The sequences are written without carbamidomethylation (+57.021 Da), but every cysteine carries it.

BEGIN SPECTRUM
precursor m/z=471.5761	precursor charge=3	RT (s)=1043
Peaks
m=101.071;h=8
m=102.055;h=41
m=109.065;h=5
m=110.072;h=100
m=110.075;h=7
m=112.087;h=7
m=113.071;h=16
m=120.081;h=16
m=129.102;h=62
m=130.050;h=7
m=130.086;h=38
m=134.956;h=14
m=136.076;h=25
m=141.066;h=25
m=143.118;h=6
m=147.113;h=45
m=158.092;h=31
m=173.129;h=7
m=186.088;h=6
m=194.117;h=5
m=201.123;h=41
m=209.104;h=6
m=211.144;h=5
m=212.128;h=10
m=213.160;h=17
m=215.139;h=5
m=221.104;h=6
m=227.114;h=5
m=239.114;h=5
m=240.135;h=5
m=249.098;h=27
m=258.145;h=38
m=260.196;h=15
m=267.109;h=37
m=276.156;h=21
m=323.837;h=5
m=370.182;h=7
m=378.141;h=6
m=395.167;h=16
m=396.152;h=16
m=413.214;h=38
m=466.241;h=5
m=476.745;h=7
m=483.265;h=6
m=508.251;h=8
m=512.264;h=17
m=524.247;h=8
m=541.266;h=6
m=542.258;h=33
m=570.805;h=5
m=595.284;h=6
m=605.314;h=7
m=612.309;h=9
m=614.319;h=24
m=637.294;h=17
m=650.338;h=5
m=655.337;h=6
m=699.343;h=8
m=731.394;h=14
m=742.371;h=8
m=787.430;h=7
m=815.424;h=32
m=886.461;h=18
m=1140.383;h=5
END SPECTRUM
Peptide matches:
1) NASRIESLEHEK (prob. 0.99)
Share of listed intensity explained: 51%; Bond coverage: 8 of 11; Protein: Protein phosphatase 1 regulatory subunit 12A (Ppp1r12a, Q9DBR7); Protein positions: 330-341; Protein's organism: Mus musculus; Stretches of unproven order: N1-A2, R4-E6
Ions assigned: {"110.07": "H immonium", "129.10": "y1-18", "147.11": "y1", "102.06": "E immonium", "413.21": "y3", "258.15": "y2-18", "130.09": "y1-17", "542.26": "y4", "158.09": "a2", "614.32": "y10(2+)", "276.16": "y2", "396.15": "EHE internal", "742.37": "y6", "524.25": "y4-18", "605.31": "y10-18(2+)", "112.09": "R-17 immonium", "186.09": "b2", "655.34": "y5", "378.14": "EHE-18 internal", "570.81": "y9(2+)"}

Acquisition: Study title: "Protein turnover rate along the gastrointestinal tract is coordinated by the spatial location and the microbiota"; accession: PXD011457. Sample source (organism): Mus musculus. Conditions of this sample: treatment: germ-free. Proteins were proteolysed with trypsin. Dissociation method: HCD.